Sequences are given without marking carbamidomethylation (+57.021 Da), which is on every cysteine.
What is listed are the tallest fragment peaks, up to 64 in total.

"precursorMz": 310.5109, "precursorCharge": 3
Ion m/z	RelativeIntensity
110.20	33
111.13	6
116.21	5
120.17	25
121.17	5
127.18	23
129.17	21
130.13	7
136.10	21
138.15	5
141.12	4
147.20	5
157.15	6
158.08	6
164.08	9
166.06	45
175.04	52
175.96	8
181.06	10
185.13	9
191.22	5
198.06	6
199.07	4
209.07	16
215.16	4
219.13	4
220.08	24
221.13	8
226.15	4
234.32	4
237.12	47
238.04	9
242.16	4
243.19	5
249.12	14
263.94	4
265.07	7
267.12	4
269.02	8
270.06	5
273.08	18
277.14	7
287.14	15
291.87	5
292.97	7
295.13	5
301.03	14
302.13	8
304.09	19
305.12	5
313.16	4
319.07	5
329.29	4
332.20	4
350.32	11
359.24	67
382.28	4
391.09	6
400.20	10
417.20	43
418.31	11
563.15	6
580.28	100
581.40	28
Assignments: 175.04 y1 +R; 304.09 y2 +E; 417.20 y3 +I; 209.07 y3^2; 580.28 y4 +Y; 359.24 y5^2 +H; 273.08 y6^3 +V; 287.14 y2-NH3; 332.20 b3-H2O; 185.13 a2; 350.32 b3 or y5-H2O^2; 110.20 imm(H); 136.10 imm(Y); 418.31 y3 M+1; 581.40 y4 M+1
Peptide candidates:
#1 LVHYIER | 95%
Formula: C43H68N12O11 | Mass error: -2.3 ppm | Intensity explained: 50% | Backbone bonds with an ion: 6 of 6 | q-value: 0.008 | Order taken from the database: none

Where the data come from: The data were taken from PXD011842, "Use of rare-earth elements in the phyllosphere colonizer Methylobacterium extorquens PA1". In terms of species, the sample is from Methylorubrum extorquens PA1. Conditions of this sample: strain: PA1; material: bacterial cells. Digestion enzyme: trypsin. Tandem mass spectra were obtained on Orbitrap Fusion by means of HCD fragmentation. Fragment m/z values are accurate only to about 0.5.